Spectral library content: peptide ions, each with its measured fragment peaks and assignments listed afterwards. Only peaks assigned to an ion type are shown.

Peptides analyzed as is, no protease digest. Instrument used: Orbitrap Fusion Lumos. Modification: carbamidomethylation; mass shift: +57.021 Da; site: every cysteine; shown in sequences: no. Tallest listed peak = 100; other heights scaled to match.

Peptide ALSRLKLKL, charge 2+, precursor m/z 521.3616
157.13  3 (a2)
242.19  2 (y2-18)
260.20  5 (y2)
373.28  1 (y3)
428.26  1 (b4)
669.44  10 (b6)
754.53  7 (a7)
764.51  6 (b7-18)
782.52  22 (b7)
839.58  2 (y7-18)
840.57  1 (y7-17)
857.59  5 (y7)
910.62  35 (b8)
1041.71  100 (parent)
Confidence in the match: 0.98